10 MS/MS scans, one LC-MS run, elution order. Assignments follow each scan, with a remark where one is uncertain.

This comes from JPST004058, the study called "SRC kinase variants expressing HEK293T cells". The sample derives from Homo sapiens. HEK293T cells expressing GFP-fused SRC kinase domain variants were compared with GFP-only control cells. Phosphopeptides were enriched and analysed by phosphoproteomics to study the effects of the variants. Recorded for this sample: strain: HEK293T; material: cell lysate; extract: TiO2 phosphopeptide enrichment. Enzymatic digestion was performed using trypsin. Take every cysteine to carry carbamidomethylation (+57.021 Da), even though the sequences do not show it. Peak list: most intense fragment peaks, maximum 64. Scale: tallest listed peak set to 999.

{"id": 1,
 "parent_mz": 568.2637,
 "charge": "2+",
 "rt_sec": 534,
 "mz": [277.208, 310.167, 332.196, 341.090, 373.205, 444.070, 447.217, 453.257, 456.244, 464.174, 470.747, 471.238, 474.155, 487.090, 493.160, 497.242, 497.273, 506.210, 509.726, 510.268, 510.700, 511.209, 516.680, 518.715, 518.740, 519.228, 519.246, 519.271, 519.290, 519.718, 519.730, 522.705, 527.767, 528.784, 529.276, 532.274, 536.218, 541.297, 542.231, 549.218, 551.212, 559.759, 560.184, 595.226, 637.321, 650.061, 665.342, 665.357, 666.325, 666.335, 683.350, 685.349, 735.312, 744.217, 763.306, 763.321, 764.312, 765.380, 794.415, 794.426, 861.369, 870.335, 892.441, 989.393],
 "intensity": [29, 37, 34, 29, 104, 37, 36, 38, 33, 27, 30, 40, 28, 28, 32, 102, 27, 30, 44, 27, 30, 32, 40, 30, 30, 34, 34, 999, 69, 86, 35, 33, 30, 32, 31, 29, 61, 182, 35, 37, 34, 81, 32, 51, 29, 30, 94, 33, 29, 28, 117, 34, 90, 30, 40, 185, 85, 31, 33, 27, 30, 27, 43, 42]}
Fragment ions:
  519.271 parent-H3PO4²⁺
  541.297 y5
  373.205 y3
  497.242 b5-H3PO4
  665.342 b7-H3PO4
  735.312 a7
  595.226 b5
  989.393 b9
  763.306 b7
  794.415 y8-H3PO4
Plausible peptides:
- SRSPS[+79.9663]PAPEK (45%)
- SRS[+79.9663]PSPAPEK (35%)
- S[+79.9663]RSPSPAPEK (10%)
The doubt is over which residue is modified.
Precursor neutral mass: 1134.513 Da

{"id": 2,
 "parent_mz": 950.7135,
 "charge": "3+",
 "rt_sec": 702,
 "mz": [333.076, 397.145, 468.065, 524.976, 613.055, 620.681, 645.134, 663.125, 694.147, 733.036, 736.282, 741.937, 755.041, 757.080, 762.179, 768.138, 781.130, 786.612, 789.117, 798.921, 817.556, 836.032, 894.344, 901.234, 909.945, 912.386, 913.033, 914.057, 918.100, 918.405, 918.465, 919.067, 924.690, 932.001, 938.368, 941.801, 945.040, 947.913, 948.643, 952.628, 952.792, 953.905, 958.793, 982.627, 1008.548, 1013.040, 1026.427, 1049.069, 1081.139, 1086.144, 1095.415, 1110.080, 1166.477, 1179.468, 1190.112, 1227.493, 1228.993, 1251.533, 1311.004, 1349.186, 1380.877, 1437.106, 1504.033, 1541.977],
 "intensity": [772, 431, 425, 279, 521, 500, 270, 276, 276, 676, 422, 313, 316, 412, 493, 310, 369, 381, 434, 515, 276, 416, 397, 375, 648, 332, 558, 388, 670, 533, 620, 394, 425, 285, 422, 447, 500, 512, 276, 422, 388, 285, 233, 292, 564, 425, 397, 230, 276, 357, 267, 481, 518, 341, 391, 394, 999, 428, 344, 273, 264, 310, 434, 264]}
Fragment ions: nothing assigned
Plausible peptides: none found
Precursor neutral mass: 2849.119 Da

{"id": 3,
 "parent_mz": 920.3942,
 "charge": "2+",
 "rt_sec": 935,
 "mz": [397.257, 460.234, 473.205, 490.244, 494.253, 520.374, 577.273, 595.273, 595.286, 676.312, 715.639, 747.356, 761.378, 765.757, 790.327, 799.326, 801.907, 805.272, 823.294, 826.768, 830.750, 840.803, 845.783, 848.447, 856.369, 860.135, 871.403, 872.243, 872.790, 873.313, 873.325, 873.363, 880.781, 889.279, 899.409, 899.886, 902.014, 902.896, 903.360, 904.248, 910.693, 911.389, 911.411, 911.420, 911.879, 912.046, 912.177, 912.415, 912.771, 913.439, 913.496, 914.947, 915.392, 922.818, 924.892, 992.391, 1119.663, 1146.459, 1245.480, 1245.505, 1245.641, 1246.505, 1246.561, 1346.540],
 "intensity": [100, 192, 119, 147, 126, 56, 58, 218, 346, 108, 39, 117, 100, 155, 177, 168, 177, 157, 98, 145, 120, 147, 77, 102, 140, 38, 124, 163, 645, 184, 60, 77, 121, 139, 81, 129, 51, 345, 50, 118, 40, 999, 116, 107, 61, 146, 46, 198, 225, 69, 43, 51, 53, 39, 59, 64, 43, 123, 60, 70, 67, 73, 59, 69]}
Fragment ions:
  911.389 parent-H2O²⁺
  595.286 b5
  460.234 y4
  790.327 y14-H2O²⁺
  799.326 y14²⁺
  871.403 parent-H3PO4²⁺
  1146.459 b10-H2O
  747.356 y7
  676.312 y6
  1246.505 y11 iso1
  1245.505 y11
  1346.540 y12
  992.391 b8
  911.879 parent-NH3²⁺
  577.273 b5-H2O
Plausible peptides:
- ELHNTPY[+79.9663]GTASEPSEK (90%)
Molecular formula: C75H115N20O32P | Intensity explained: 32% | Precursor neutral mass: 1838.774 Da

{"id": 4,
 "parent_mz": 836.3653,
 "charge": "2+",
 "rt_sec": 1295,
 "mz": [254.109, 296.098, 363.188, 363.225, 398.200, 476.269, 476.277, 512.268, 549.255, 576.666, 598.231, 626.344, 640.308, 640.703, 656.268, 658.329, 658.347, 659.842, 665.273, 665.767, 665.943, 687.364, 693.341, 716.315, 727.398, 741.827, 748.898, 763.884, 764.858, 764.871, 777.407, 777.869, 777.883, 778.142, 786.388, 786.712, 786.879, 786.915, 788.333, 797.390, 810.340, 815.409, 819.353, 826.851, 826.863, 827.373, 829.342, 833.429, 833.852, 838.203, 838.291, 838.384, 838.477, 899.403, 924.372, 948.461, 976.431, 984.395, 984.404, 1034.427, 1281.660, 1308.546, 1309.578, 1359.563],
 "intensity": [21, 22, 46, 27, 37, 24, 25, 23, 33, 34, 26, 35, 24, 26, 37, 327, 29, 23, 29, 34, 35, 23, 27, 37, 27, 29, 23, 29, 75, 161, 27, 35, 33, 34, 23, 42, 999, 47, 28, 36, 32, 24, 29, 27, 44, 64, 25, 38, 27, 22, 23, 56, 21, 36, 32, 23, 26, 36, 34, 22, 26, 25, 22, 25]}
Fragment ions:
  363.188 y3
  833.429 y7
  693.341 y12-H3PO4²⁺
  476.269 y4
  815.409 y7-H2O
  948.461 y8
  687.364 y6-NH3
Plausible peptides:
- STS[+79.9663]PRDDEDIISEK (65%)
- S[+79.9663]TSPRDDEDIISEK (20%)
The doubt is over which residue is modified.
Precursor neutral mass: 1670.716 Da

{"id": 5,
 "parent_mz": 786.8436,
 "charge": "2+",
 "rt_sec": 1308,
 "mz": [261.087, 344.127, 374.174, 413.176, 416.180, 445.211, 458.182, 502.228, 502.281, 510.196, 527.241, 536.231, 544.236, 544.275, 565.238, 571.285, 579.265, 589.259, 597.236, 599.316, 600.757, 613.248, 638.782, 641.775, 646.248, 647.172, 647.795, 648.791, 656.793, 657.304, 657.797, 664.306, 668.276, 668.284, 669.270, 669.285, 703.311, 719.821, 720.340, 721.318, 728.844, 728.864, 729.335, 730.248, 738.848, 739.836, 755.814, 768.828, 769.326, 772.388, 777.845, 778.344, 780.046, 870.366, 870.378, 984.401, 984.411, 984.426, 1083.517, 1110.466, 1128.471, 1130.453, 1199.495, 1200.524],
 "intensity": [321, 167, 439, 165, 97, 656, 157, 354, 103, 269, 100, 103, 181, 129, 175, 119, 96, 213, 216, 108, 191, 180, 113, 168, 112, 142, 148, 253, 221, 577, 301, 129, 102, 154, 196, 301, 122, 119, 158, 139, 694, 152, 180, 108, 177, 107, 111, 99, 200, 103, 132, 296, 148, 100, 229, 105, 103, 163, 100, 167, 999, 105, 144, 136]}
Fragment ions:
  1128.471 y11
  445.211 b4
  374.174 b3
  502.228 b5
  261.087 b2
  656.793 y13²⁺
  597.236 y5
  589.259 b6
  769.326 y7
  1110.466 y11-H2O
  647.795 y13-H2O²⁺
  1199.495 y12
  721.318 y14²⁺
  777.845 parent-H2O²⁺
  703.311 b7
  536.231 y10²⁺
  984.411 y9
  772.388 y8-H3PO4
  668.276 y6
  870.366 y8
Plausible peptides:
- MELAGSNTTASS[+79.9663]PAR (85%)
- MELAGSNTTAS[+79.9663]SPAR (15%)
The doubt is over which residue is modified.
Molecular formula: C59H102N19O27PS | Intensity explained: 39% | Precursor neutral mass: 1571.673 Da

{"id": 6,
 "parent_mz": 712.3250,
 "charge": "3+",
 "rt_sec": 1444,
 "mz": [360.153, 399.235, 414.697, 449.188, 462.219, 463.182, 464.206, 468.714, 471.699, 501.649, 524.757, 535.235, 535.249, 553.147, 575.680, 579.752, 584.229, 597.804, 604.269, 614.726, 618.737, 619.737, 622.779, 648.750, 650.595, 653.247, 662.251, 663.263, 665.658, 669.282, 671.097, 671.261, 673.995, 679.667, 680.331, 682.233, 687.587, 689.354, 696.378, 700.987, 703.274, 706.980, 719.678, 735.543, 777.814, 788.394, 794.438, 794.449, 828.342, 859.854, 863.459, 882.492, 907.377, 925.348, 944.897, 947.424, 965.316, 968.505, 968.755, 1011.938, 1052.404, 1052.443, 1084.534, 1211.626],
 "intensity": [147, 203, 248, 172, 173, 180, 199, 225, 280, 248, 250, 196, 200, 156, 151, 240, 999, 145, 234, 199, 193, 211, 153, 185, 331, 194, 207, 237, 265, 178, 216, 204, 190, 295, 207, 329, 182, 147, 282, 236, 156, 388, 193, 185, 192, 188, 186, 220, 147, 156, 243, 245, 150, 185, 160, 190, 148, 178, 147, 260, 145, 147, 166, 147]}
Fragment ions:
  584.229 b9²⁺
  679.667 parent-H3PO4³⁺
  863.459 y8-H2O
  662.251 b11-H2O²⁺
  671.261 b11²⁺
  399.235 b3
  535.235 b9-H3PO4²⁺
  618.737 b10-H2O²⁺
  777.814 b13²⁺
  794.438 y7
  968.505 y9
  553.147 internal S[+79.9663]PCQ
  859.854 y15-H2O²⁺
Plausible peptides:
- LERTS[+79.9663]PCQDSSVNYGITK (80%)
- LERT[+79.9663]SPCQDSSVNYGITK (10%)
The doubt is over which residue is modified.
Precursor neutral mass: 2133.953 Da

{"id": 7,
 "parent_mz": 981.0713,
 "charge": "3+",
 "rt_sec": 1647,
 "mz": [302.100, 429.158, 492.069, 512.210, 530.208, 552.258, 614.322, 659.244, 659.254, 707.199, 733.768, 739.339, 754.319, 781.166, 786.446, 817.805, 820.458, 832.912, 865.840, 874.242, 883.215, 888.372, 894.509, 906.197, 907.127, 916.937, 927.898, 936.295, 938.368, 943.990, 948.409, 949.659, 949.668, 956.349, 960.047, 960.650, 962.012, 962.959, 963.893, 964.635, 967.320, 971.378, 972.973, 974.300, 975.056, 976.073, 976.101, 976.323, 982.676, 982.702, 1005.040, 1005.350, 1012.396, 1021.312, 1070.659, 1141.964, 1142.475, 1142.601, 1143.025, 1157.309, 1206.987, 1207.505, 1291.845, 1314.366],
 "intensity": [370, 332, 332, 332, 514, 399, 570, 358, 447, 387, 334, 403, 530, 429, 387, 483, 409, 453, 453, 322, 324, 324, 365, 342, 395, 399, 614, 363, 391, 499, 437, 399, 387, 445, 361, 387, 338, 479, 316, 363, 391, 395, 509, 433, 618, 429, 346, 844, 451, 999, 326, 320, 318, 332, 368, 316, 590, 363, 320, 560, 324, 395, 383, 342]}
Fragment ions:
  975.056 parent-H2O³⁺
  927.898 y17²⁺
  1142.475 y21²⁺ iso1
  530.208 b5
  659.254 b6
  948.409 parent-H3PO4³⁺
  552.258 y10²⁺
  302.100 b3
  1141.964 y21²⁺
Plausible peptides:
- EGDVEEPTDDSLPT[+79.9663]TGDAGGREPMEEK (20%)
- EGDVEEPTDDS[+79.9663]LPTTGDAGGREPMEEK (20%)
- EGDVEEPTDDSLPTT[+79.9663]GDAGGREPMEEK (15%)
The doubt is over which residue is modified.
Precursor neutral mass: 2940.192 Da

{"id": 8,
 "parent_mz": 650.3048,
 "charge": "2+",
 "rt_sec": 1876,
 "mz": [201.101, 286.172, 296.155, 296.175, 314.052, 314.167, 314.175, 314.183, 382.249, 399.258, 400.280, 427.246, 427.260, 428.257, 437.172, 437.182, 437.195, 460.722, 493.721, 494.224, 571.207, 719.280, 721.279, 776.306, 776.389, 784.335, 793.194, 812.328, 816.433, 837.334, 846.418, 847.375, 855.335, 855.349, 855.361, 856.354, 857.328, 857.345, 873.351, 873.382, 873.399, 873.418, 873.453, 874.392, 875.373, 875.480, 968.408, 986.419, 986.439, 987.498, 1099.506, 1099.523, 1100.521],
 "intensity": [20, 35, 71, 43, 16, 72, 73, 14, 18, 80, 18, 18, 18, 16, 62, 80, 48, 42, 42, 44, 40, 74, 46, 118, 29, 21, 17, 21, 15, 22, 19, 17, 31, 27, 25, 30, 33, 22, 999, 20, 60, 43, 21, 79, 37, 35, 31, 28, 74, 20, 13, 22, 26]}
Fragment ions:
  873.351 y7
  776.306 y6
  437.182 y7²⁺
  719.280 y5
  986.439 y8
  314.175 b3
  296.155 b3-H2O
  494.224 y8²⁺ iso1
  493.721 y8²⁺
  286.172 a3
  855.335 y7-H2O
  968.408 y8-H2O
  1100.521 y9 iso1
  1099.523 y9
  427.260 b4
Plausible peptides:
- EAIIPGSVY[+79.9663]DR (98%)
Molecular formula: C54H87N14O21P | Intensity explained: 59% | Precursor neutral mass: 1298.595 Da

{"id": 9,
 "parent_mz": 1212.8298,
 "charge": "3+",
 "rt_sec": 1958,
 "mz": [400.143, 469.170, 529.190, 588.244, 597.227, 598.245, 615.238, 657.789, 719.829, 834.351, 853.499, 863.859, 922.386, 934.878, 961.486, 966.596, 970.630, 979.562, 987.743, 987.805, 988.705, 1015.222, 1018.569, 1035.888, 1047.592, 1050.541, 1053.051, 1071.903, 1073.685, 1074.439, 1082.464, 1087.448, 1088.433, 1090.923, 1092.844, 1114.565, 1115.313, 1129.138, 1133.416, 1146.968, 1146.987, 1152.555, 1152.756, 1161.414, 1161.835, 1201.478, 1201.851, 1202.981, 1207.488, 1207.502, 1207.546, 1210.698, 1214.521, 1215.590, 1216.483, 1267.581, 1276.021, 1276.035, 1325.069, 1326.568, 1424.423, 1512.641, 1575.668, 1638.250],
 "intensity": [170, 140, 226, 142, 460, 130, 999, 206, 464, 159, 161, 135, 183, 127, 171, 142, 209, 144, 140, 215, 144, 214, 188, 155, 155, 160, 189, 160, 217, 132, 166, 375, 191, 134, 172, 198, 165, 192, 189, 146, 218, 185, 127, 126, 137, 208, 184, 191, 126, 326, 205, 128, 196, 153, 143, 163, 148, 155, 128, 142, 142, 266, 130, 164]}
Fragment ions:
  615.238 b7
  597.227 b7-H2O
  1087.448 b11
  1202.981 y23-NH3²⁺
  400.143 b5
  834.351 y15²⁺
  1146.968 y22²⁺
  469.170 b6-H2O
  1575.668 y29²⁺
  1325.069 y25²⁺
  934.878 y18²⁺
Plausible peptides:
- [-17.0265]-QGSGSSQPM[+15.9949]EVQEGYGFGSGDDPY[+79.9663]SSAEPHVSGVK (45%)
- [-17.0265]-QGSGSSQPM[+15.9949]EVQEGY[+79.9663]GFGSGDDPYSSAEPHVSGVK (5%)
The doubt is over which residue is modified.
Precursor neutral mass: 3635.468 Da

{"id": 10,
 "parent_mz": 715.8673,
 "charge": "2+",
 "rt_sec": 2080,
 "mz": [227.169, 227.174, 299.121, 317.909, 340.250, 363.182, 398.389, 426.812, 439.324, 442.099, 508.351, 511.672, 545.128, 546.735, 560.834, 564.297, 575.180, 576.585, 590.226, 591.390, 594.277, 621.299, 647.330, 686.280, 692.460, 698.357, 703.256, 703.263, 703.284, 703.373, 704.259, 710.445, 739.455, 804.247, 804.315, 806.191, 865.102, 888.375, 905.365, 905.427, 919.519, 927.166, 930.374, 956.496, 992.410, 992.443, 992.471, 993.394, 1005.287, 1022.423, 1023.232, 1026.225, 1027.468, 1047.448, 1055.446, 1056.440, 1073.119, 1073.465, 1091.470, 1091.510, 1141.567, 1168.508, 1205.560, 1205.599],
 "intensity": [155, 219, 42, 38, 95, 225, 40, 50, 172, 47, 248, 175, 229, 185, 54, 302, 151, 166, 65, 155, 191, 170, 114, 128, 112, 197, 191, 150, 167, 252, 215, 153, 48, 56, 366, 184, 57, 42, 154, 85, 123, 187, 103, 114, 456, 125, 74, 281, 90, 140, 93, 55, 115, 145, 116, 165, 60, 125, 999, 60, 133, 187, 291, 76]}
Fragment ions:
  1091.470 y9
  992.410 y8
  804.315 y6
  508.351 b5-H2O
  363.182 y3
  227.174 b2
  439.324 b4
  905.365 y7
  710.445 b7-H2O
  703.263 y5
  1073.465 y9-H2O
Plausible peptides:
- LLIVSTTPY[+79.9663]SEK (99%)
Molecular formula: C62H104N13O23P | Intensity explained: 32% | Precursor neutral mass: 1429.720 Da